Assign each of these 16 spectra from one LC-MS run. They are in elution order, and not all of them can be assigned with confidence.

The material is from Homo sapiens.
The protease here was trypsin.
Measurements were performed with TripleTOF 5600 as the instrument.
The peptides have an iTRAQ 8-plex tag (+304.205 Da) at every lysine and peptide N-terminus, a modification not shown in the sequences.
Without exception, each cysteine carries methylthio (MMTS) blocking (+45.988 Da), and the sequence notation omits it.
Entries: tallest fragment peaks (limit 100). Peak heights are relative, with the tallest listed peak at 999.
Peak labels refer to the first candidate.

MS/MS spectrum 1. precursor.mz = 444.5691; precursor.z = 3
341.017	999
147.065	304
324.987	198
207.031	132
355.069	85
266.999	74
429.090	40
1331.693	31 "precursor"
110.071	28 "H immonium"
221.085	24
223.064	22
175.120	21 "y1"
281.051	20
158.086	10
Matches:
1. DRANMQHR (confidence 0.60)
Neutral mass: 1330.685 Da

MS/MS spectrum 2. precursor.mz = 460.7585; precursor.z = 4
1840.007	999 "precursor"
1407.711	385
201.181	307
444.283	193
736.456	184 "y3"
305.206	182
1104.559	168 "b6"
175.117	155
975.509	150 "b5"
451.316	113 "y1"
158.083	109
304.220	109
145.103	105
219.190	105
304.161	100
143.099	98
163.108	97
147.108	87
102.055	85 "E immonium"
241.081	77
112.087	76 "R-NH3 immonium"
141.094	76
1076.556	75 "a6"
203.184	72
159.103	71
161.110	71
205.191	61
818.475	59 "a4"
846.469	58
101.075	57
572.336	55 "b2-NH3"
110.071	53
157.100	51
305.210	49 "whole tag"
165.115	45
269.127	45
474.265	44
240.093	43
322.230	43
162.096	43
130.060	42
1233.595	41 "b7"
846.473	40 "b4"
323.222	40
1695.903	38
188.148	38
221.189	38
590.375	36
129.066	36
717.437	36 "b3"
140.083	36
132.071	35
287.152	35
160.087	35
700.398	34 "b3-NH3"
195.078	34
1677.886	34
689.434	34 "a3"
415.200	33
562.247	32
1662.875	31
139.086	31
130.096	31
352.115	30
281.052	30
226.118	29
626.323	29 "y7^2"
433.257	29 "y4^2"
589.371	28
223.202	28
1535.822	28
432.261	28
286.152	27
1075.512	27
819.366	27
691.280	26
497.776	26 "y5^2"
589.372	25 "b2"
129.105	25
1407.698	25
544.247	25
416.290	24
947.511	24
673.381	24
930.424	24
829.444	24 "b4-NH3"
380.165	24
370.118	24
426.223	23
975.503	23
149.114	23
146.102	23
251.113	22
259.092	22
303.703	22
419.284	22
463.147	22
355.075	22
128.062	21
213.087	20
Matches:
1. RQQEEEERK (confidence 0.90)
Explained intensity: 35% | Neutral mass: 1839.005 Da

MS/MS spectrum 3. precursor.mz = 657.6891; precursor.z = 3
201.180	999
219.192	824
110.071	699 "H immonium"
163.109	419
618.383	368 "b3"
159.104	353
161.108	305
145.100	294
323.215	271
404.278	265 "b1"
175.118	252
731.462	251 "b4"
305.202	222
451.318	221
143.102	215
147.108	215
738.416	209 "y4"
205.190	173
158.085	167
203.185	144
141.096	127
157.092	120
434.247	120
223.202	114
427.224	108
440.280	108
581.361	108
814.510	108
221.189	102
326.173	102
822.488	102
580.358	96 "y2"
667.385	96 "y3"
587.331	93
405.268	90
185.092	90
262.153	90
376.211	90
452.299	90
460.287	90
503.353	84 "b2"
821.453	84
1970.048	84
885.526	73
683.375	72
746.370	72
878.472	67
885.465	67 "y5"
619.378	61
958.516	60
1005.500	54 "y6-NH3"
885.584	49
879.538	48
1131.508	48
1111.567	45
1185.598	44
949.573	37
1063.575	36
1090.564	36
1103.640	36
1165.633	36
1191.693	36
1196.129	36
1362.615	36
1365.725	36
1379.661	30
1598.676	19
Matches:
1. VVDLM[+15.9949]AHM[+15.9949]ASKE (confidence 0.99)
Explained intensity: 21% | Neutral mass: 1970.045 Da

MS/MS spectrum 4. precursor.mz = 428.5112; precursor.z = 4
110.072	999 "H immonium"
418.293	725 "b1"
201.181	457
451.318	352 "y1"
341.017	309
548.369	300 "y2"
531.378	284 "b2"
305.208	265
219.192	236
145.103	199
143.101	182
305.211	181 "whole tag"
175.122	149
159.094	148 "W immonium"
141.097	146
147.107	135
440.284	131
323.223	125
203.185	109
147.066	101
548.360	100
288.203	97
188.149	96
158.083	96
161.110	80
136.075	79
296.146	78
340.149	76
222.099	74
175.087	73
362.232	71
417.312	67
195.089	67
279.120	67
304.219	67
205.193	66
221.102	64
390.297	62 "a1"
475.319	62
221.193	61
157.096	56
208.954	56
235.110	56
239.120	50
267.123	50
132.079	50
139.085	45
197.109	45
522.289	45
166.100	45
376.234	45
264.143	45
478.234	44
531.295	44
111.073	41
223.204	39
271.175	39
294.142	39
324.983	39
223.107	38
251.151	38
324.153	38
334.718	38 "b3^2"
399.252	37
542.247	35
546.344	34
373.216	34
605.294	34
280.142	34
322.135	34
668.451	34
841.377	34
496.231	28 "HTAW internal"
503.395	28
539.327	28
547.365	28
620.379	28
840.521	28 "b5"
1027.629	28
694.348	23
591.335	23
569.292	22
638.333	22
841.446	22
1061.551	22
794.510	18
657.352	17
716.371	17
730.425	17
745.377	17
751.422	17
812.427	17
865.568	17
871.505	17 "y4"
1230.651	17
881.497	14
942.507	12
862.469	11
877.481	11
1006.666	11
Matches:
1. ILHTAWHPK (confidence 0.98)
Explained intensity: 35% | Neutral mass: 1710.016 Da

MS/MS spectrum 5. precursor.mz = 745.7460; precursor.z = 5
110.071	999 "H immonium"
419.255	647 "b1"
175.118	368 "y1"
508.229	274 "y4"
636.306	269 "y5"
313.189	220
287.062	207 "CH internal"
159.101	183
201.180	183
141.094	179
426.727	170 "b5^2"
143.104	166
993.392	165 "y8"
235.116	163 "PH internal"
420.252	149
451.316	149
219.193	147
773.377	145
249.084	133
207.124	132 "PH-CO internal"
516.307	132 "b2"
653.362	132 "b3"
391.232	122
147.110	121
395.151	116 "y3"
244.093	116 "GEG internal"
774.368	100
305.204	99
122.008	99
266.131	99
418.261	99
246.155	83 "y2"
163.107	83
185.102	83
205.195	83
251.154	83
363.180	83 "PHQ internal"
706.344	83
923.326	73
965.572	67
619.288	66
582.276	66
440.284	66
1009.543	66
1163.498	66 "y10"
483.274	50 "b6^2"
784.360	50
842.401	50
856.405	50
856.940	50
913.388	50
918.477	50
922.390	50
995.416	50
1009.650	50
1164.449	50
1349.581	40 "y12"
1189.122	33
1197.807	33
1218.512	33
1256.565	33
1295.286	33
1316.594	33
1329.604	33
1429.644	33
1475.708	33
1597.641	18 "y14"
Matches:
1. NPHQALLHTANRPEDECVGEGLACHQLCAR (confidence 0.90)
Explained intensity: 51% | Neutral mass: 3723.694 Da

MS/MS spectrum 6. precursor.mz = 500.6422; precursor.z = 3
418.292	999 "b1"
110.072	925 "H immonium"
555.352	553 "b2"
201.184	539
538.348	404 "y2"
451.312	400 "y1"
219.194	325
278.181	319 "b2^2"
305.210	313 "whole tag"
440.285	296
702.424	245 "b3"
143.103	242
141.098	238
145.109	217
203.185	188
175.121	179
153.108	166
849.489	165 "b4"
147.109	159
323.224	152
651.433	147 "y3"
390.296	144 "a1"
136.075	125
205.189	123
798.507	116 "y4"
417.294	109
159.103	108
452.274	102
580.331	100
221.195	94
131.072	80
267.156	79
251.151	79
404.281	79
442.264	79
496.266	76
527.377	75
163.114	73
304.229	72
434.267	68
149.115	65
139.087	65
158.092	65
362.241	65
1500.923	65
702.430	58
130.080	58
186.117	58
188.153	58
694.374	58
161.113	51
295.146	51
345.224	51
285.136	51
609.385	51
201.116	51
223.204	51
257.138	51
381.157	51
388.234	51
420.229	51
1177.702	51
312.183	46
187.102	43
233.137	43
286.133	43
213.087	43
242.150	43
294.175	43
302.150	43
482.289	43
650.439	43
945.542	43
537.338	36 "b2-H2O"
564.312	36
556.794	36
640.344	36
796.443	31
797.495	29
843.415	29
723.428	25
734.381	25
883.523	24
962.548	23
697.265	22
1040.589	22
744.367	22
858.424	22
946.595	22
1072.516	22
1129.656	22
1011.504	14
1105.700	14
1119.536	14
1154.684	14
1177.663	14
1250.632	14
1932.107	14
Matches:
1. IHFFLSK (confidence 0.98)
Explained intensity: 42% | Neutral mass: 1498.905 Da

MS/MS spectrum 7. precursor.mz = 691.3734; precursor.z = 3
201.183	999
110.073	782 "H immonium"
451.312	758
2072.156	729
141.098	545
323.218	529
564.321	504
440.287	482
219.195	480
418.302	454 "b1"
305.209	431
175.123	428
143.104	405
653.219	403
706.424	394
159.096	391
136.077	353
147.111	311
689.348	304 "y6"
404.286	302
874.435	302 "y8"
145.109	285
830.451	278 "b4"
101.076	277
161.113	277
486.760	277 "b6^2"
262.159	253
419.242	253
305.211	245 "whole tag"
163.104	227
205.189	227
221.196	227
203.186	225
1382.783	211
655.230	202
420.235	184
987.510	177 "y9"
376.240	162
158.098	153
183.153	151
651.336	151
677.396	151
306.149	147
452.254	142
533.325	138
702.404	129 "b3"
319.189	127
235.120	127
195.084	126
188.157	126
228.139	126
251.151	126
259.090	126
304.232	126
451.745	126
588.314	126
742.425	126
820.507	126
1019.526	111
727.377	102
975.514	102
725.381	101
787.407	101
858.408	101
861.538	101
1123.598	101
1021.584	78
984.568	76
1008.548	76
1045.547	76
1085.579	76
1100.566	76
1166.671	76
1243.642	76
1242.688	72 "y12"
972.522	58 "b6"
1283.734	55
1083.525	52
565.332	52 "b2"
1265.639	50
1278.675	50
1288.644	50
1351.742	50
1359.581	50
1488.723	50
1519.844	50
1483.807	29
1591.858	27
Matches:
1. LM[+15.9949]HQAALLGQALQDSR (confidence 0.90)
Explained intensity: 16% | Neutral mass: 2071.098 Da

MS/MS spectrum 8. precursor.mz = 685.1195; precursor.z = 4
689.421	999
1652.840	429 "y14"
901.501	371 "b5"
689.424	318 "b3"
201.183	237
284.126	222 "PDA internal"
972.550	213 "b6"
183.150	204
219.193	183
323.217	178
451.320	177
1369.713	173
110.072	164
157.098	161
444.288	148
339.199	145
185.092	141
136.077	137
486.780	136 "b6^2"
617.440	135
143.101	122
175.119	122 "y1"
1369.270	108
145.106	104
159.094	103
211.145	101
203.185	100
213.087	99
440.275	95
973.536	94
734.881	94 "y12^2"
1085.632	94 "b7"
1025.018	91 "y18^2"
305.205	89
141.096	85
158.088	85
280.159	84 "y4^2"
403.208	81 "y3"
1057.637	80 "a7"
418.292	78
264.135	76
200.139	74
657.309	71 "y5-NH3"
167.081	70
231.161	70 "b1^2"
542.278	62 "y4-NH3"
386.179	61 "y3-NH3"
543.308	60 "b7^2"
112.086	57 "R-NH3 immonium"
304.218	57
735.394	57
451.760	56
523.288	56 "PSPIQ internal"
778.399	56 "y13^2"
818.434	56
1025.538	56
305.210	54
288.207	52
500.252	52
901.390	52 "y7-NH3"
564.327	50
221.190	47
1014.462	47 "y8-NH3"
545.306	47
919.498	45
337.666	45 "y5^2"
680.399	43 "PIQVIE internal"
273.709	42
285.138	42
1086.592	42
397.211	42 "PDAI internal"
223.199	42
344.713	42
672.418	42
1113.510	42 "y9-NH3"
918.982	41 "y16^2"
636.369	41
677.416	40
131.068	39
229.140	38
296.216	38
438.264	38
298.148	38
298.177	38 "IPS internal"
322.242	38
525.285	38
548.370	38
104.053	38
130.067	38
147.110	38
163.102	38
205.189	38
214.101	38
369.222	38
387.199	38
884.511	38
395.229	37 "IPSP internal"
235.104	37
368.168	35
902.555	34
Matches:
1. RLDPDAIPSPIQVIEDDRNNR (confidence 0.99)
Explained intensity: 34% | Neutral mass: 2736.449 Da

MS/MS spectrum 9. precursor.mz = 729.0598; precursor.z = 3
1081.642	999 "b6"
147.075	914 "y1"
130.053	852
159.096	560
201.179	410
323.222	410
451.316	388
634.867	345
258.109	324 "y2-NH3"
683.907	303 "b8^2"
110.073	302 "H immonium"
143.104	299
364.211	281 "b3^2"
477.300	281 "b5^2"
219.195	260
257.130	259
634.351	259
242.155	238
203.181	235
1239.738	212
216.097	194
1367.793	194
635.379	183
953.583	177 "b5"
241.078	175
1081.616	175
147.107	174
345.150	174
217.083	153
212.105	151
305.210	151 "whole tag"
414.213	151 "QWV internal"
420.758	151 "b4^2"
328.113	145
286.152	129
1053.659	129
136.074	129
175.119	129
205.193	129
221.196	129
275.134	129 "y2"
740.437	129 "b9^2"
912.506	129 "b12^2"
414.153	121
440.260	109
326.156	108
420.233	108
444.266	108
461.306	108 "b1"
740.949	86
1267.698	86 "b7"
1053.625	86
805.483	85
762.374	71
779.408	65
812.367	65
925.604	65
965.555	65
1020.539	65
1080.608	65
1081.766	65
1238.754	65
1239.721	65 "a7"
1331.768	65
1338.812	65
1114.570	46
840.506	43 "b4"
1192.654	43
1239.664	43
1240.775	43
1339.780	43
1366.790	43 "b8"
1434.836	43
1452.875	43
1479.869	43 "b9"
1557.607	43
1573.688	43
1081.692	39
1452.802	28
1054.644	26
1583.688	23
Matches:
1. RHEILQWVLQTDSQQ (confidence 0.99)
Explained intensity: 34% | Neutral mass: 2184.158 Da

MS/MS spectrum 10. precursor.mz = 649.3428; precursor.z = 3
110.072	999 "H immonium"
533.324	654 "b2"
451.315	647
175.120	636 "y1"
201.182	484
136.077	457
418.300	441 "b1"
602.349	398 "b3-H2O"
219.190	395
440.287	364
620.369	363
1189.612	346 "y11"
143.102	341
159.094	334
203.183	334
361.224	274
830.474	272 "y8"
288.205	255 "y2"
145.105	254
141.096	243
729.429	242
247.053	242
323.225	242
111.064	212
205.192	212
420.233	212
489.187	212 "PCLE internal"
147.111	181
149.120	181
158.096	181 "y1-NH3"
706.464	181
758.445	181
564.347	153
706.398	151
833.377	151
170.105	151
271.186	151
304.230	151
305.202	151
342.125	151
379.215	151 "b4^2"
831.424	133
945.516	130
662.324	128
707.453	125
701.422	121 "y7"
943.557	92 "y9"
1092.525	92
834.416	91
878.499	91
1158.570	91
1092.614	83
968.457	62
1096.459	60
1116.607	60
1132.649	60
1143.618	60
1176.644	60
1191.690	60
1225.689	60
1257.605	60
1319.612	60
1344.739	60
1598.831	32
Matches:
1. LDSHPCLEVTAAALR (confidence 0.99)
Explained intensity: 33% | Neutral mass: 1945.007 Da

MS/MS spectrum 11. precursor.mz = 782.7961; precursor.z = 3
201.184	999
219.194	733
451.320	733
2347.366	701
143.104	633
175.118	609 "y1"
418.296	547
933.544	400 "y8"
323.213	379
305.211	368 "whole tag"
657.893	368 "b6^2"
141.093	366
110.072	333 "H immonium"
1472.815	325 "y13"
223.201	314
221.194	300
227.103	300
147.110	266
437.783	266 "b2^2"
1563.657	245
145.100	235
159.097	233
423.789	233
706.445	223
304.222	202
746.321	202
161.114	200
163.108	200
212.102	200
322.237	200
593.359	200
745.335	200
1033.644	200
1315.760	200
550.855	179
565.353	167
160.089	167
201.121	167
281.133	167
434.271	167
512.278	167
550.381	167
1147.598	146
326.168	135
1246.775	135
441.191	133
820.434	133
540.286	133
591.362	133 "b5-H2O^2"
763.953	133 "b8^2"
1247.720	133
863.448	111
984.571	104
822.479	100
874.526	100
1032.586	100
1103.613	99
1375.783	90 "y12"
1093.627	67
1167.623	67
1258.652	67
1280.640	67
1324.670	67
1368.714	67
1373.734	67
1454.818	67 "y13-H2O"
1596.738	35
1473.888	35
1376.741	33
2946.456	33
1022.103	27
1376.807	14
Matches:
1. KHPEVDVLINFASLR (confidence 0.90)
Explained intensity: 19% | Neutral mass: 2345.366 Da

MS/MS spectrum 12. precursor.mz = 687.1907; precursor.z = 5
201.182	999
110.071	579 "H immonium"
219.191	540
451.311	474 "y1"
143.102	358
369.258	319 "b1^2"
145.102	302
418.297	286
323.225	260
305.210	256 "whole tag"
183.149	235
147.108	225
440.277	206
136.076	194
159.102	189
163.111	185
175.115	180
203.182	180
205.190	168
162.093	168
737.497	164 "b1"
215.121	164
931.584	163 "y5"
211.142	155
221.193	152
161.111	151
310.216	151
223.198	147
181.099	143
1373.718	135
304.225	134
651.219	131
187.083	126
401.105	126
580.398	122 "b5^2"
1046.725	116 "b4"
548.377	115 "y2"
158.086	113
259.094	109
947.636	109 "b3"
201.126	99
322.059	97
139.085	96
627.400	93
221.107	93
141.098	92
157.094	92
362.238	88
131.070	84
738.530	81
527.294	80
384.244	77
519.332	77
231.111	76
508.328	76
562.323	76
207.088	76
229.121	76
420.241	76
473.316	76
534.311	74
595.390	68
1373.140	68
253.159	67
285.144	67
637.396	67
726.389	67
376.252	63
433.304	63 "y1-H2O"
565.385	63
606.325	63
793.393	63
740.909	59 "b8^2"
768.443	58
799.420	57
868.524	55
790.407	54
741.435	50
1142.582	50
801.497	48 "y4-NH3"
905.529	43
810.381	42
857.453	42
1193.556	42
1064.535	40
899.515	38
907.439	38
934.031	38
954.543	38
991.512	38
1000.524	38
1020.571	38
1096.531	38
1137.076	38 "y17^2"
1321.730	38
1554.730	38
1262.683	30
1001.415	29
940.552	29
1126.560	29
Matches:
1. KPLVLCGDLNVAHEEIDLRNPK (confidence 0.90)
Explained intensity: 21% | Neutral mass: 3430.917 Da

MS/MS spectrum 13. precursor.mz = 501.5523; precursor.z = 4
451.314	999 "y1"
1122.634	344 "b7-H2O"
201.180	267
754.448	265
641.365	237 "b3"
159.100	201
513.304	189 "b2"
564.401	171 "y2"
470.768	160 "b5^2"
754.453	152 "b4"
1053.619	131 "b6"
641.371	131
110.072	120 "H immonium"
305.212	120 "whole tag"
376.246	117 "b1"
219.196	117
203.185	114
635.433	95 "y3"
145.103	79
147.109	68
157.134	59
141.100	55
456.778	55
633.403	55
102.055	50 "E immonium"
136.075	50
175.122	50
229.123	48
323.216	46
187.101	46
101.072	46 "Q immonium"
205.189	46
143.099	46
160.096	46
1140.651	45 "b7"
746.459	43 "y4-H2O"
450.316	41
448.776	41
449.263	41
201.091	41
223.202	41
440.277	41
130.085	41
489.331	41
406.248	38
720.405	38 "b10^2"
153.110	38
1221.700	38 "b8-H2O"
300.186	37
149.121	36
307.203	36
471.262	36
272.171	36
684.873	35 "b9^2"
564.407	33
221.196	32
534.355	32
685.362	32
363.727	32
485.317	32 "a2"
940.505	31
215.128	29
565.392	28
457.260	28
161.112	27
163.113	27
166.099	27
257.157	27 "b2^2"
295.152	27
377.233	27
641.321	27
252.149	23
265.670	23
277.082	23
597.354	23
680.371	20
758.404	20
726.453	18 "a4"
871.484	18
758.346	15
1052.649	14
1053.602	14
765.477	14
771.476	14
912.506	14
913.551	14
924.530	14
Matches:
1. AHQLWLSVEALK (confidence 0.99)
Explained intensity: 51% | Neutral mass: 2002.180 Da

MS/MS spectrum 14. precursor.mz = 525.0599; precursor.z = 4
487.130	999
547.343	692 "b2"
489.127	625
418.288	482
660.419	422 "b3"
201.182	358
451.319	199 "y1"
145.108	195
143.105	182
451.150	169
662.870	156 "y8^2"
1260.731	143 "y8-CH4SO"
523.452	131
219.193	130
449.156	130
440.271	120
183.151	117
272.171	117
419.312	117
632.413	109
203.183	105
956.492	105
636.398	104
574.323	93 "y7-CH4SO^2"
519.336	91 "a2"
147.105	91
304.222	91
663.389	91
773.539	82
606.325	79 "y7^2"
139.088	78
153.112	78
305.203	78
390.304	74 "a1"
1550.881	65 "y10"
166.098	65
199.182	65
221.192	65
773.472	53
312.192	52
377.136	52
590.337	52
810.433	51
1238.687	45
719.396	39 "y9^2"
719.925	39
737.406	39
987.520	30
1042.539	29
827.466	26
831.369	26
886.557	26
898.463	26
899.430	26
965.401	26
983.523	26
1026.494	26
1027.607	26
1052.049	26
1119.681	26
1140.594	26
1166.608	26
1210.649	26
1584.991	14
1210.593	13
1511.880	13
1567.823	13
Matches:
1. LELLLM[+15.9949]DNLRDK (confidence 0.90)
Explained intensity: 26% | Neutral mass: 2096.210 Da

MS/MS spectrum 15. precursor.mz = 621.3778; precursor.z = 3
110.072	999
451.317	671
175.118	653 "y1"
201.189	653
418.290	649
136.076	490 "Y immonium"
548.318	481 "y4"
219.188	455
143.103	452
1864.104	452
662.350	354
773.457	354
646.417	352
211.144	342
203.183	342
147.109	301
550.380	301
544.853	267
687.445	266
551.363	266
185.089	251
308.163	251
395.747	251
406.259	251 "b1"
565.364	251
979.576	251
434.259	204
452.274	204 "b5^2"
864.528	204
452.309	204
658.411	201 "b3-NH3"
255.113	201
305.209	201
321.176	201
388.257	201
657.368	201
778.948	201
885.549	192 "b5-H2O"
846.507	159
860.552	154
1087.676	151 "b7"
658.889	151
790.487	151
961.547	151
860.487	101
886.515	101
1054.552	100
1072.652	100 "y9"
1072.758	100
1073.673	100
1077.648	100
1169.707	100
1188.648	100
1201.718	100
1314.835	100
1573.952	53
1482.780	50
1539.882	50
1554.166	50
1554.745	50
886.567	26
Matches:
1. TIRDIIALNPLYR (confidence 0.99)
Explained intensity: 18% | Neutral mass: 1861.112 Da

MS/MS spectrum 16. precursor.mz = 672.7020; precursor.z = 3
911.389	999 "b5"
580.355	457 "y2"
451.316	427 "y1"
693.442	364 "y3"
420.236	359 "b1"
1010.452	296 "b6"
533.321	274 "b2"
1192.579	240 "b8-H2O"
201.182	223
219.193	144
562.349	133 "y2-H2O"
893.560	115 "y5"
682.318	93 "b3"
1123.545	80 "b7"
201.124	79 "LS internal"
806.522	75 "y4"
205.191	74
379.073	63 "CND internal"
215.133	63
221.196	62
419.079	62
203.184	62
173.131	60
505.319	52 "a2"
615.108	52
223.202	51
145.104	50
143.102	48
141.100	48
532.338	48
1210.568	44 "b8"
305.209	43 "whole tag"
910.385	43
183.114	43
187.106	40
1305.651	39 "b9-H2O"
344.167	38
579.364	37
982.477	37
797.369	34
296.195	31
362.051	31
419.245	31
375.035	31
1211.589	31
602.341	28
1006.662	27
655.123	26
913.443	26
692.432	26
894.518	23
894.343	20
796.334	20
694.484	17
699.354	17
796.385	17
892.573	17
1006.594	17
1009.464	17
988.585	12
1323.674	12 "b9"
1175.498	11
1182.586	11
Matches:
1. DICNDVLSLLEK (confidence 0.99)
Explained intensity: 70% | Neutral mass: 2015.084 Da